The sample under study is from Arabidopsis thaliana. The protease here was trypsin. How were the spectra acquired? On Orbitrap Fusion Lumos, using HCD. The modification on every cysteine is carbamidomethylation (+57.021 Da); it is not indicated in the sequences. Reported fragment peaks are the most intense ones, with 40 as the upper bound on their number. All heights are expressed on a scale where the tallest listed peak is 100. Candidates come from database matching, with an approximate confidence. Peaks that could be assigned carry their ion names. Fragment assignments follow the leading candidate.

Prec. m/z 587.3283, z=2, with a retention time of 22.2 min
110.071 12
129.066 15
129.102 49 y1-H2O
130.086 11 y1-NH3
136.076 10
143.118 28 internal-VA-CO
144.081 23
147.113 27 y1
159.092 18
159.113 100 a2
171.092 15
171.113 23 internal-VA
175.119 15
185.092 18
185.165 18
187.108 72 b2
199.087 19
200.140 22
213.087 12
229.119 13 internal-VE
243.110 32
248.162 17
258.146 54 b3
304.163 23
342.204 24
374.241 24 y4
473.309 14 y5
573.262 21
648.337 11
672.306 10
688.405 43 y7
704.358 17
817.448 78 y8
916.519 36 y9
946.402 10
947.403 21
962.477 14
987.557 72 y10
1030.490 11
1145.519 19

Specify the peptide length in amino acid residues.
Its length is 12 residues.

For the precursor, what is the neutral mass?
1172.642 Da, from (m/z − 1.00728) × 2.

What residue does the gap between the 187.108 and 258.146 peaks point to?
Delta = 71.038; match: alanine (A) (residue mass 71.037).

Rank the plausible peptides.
{"SVAVESQVGGIK": "confident, 99%"}

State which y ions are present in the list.
y1, y4, y5, y7, y8, y9 and y10.

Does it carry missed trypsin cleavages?
None.

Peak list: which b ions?
b2 and b3.